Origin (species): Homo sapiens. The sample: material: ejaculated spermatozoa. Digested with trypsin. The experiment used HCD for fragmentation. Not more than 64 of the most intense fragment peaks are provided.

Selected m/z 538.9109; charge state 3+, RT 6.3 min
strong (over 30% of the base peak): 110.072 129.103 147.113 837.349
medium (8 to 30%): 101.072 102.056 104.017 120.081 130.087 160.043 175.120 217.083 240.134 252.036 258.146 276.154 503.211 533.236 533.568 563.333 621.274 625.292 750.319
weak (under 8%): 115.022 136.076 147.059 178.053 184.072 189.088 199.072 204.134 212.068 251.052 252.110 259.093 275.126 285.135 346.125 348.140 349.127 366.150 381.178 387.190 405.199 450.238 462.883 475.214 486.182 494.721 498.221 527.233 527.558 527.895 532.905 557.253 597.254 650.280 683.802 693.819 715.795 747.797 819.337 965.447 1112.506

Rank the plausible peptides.
NNHHFKSESEEEK (confidence 99%)

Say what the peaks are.
102.056 → immonium E
110.072 → immonium H
120.081 → immonium F
129.103 → y1-H2O
130.087 → y1-NH3
147.113 → y1
189.088 → internal SE-CO
199.072 → internal SE-H2O
212.068 → b2-NH3
217.083 → internal SE
252.110 → b4^2
258.146 → y2-H2O
259.093 → internal EE
275.126 → internal HH
276.154 → y2
285.135 → internal HF
346.125 → internal ESE
348.140 → b3-H2O
349.127 → b3-NH3
366.150 → b3
381.178 → b6-NH3^2
387.190 → y3-H2O
405.199 → y3
462.883 → y11^3
475.214 → a4
486.182 → b4-NH3
503.211 → b4
532.905 → precursor-H2O^3
533.236 → precursor-NH3^3
533.568 → precursor-NH3^3 M+1
597.254 → b10-NH3^2
621.274 → y5
625.292 → y10^2
650.280 → b5
693.819 → y11^2
750.319 → y6
819.337 → y7-H2O
837.349 → y7
965.447 → y8
1112.506 → y9